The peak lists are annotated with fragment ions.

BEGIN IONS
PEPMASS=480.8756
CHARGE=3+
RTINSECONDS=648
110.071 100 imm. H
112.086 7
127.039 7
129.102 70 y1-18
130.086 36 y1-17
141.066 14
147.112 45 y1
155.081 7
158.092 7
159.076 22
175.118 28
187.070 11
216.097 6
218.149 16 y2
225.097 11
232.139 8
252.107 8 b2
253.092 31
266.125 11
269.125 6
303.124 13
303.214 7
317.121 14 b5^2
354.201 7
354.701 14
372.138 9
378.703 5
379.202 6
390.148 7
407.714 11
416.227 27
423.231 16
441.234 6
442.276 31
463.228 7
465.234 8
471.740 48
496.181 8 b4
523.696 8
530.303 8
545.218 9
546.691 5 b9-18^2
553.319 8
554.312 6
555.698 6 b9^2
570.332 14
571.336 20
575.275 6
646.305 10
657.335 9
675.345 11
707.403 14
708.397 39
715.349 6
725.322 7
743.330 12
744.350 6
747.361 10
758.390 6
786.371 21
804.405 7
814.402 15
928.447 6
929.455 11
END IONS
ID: HNEDHM[Oxidation]NSELAK - 99%
PTMs: oxidation on M6 | Formula: C57H89N19O23S | Precursor mass error: -3.4 ppm | Bond coverage: 6 of 11 | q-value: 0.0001 | Protein match: Activating signal cointegrator 1 complex subunit 3 (ASCC3, Q8N3C0) | Taxon: Homo sapiens | Order taken from the database: H1-N2, E3-D4, M6-E9

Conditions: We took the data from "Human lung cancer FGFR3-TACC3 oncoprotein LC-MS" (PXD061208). The analysed material came from Homo sapiens. Sample conditions: strain: A549; material: cell lysate immunoprecipitate; genotype: FGFR3 overexpression; extract: anti-FLAG immunoprecipitation. Peptides were generated by digestion with trypsin. Instrument: Orbitrap Exploris 480, HCD.